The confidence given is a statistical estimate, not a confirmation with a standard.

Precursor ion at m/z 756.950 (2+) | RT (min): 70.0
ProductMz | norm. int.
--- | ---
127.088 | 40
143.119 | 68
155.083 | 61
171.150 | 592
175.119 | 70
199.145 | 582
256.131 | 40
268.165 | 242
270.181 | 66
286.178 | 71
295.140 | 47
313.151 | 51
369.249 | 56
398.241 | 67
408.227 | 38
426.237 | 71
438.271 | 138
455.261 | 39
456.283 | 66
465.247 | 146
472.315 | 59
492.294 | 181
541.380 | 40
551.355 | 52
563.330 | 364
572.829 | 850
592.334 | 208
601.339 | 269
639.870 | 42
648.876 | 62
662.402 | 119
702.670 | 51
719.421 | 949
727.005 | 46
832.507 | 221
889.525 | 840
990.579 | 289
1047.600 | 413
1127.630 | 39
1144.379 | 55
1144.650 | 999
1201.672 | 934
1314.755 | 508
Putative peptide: VVLGPGTGLGVAGLFR
Est. probability: 0.99
Molecular formula: C70H117N19O18; Calculated monoisotopic mass: 1511.8824 Da; Bonds covered: 12 of 15; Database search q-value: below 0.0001; Taxon: Brucella abortus; Residues the ladder does not order: G13-F15
Fragment annotation: 127.088 is int GP-CO; 155.083 is int GP; 171.150 is a2; 175.119 is y1; 199.145 is b2; 256.131 is int PGT; 268.165 is int LGP; 270.181 is int VLG; 313.151 is int GPGT; 369.249 is b4; 426.237 is int PGTGL; 492.294 is y4; 563.330 is y5; 572.829 is y12²⁺; 592.334 is y13-H2O²⁺; 601.339 is y13²⁺; 648.876 is y14-H2O²⁺; 662.402 is y6; 719.421 is y7; 832.507 is y8; 889.525 is y9; 990.579 is y10; 1047.600 is y11; 1127.630 is y12-NH3; 1144.650 is y12; 1201.672 is y13; 1314.755 is y14

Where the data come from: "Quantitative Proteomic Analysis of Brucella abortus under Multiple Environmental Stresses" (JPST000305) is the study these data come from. Taxonomy: Brucella abortus. Sample details: strain: 104-M; material: cells. Cleaved with trypsin. Data were collected on Q Exactive.